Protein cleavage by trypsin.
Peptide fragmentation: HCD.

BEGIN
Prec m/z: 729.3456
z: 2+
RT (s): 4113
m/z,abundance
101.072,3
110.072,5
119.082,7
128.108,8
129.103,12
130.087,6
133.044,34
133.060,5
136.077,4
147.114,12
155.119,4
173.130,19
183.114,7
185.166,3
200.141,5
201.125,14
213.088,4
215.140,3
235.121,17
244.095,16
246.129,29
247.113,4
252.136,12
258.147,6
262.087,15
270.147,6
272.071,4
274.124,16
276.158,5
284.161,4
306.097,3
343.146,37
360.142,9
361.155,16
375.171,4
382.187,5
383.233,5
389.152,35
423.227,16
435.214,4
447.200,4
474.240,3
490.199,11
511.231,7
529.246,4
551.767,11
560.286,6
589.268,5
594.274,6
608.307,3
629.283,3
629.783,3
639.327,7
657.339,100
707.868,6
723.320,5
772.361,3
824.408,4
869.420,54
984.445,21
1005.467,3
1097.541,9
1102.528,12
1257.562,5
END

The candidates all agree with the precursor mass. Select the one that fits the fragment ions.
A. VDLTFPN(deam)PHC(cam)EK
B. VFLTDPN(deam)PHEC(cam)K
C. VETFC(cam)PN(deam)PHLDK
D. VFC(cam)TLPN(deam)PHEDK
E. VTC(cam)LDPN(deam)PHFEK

Selected: E, VTC(cam)LDPN(deam)PHFEK. Matches (b and y ions) = 2 for A, 1 for B, 1 for C, 1 for D and 16 for E.

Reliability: 0.99
Labelled peaks: 110.072 Imm-H; 129.103 y1-H2O; 130.087 y1-NH3; 133.044 Imm-C(cam); 147.114 y1; 173.130 a2; 183.114 b2-H2O; 201.125 b2; 213.088 internal DP; 235.121 internal PH; 246.129 internal C(cam)L-CO; 258.147 y2-H2O; 262.087 internal TC(cam); 274.124 internal C(cam)L; 276.158 y2; 343.146 b3-H2O; 361.155 b3; 375.171 internal TC(cam)L; 382.187 internal PHF; 389.152 internal C(cam)LD; 423.227 y3; 435.214 y7 2+; 447.200 internal PN(deam)PH; 474.240 b4; 490.199 internal TC(cam)LD; 511.231 internal PHFE; 560.286 y4; 589.268 b5; 594.274 internal PN(deam)PHF; 629.283 y10 2+; 629.783 y10 2+ M+1; 639.327 y5-H2O; 657.339 y5; 772.361 y6; 869.420 y7; 984.445 y8; 1097.541 y9; 1257.562 y10